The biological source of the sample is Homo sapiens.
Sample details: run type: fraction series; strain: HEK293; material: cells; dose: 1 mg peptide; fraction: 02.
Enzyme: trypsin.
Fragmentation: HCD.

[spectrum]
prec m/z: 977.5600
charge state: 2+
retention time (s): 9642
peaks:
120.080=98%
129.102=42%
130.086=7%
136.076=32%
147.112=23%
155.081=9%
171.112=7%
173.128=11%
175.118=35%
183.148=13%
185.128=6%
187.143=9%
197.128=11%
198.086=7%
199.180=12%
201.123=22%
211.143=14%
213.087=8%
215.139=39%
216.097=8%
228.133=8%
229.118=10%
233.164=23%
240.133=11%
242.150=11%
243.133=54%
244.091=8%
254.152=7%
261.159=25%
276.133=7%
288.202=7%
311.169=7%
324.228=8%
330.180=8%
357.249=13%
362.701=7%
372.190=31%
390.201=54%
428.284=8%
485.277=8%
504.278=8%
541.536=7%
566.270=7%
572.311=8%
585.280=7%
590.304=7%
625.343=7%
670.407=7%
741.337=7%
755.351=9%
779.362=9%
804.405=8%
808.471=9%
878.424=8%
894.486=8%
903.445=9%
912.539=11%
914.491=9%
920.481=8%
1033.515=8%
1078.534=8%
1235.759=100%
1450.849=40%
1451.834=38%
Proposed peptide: EIFLSQPILLELEAPLK via the M+1 peak, 50%; else EIFLSQ(+0.98)PILLELEAPLK, 40%
Marked peaks for the leading candidate: 147.112 = y1, 357.249 = y3, 428.284 = y4, 670.407 = y6, 912.539 = y8, 1235.759 = y11, 1450.849 = y13, 243.133 = b2, 390.201 = b3, 129.102 = y1-H2O, 130.086 = y1-NH3, 372.190 = b3-H2O, 485.277 = b4-H2O, 572.311 = b5-H2O, 215.139 = a2, 173.128 = internal LS-CO, 183.148 = internal PI-CO, 198.086 = internal SQ-H2O, 201.123 = internal LS, 211.143 = internal PI, 216.097 = internal SQ, 233.164 = internal IF-CO, 261.159 = internal IF, 324.228 = internal PIL, 120.080 = imm. F